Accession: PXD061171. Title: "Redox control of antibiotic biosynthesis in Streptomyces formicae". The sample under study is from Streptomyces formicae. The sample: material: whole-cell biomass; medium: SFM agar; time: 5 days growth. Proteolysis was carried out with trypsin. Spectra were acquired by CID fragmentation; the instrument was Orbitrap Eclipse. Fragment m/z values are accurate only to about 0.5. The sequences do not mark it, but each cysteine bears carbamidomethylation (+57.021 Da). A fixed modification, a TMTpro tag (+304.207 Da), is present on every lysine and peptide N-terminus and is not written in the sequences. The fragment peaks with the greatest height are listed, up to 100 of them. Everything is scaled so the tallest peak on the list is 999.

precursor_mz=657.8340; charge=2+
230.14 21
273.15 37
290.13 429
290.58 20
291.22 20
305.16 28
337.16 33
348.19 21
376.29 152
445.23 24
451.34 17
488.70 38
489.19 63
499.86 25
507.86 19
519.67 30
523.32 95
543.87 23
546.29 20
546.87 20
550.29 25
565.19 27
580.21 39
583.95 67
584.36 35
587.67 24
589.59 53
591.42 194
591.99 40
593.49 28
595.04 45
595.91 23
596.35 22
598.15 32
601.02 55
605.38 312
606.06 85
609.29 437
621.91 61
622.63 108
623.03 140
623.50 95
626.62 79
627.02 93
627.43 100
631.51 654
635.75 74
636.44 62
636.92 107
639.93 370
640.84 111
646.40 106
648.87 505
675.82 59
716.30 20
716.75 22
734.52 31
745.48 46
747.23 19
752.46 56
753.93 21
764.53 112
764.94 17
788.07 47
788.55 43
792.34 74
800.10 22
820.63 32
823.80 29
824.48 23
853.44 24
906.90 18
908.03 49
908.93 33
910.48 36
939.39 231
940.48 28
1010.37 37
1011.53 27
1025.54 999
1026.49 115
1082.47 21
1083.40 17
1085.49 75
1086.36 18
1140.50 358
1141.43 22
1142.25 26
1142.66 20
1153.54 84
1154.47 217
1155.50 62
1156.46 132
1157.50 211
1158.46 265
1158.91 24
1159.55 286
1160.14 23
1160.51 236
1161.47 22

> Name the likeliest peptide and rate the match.
AFGATTGDDR [0.99]

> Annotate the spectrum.
290.13 -> y2; 792.34 -> y8; 939.39 -> y9; 376.29 -> b1; 523.32 -> b2; 752.46 -> b5; 853.44 -> b6; 910.48 -> b7; 1025.54 -> b8; 1140.50 -> b9; 445.23 -> y4-NH3; 348.19 -> a1; 648.87 -> p-H2O++; 940.48 -> y9 iso1; 1026.49 -> b8 iso1; 1141.43 -> b9 iso1

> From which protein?
Acetyltransferase (KY5_5843, A0A291QGN0), residues 52 to 61.